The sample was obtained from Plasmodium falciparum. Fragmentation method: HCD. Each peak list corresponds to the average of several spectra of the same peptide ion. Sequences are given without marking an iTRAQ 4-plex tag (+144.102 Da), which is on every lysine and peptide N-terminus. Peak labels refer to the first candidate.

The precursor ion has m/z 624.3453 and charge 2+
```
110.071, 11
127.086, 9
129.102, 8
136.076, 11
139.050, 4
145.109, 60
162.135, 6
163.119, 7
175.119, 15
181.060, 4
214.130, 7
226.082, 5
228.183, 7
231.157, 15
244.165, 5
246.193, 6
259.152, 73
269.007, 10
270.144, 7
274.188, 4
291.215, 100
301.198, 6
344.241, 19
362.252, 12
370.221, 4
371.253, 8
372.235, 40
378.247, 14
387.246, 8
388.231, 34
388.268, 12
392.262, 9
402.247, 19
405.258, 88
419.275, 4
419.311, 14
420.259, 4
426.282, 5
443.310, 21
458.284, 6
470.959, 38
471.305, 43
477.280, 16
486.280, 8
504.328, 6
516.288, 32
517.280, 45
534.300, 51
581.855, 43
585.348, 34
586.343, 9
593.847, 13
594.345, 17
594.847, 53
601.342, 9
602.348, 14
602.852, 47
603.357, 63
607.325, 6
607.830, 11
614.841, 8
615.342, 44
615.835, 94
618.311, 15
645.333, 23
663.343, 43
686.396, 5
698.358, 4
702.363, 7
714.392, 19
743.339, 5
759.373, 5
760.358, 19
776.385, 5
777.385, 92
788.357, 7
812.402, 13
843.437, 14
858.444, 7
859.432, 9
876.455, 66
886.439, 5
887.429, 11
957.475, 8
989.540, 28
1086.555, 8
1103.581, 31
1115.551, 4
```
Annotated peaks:
291.22	y1
405.26	y2
534.30	y3
663.34	y4
777.39	y5
876.46	y6
989.54	y7
259.15	b1
372.24	b2
471.31	b3
585.35	b4
714.39	b5
843.44	b6
957.48	b7
274.19	y1-NH3
387.25	y2-H2O
388.23	y2-NH3
516.29	y3-H2O
645.33	y4-H2O
759.37	y5-H2O
760.36	y5-NH3
858.44	y6-H2O
859.43	y6-NH3
231.16	a1
344.24	a2
443.31	a3
686.40	a5
615.34	precursor-H2O^2
615.84	precursor-NH3^2
145.11	cleaved tag
586.34	b4+i
Peptide matches: {"NIVNEENK": 0.99}
Modified residues: only the fixed ones; Theoretical neutral mass: 1246.6761 Da; Matched intensity: 60%; Cleavages seen: 7 of 7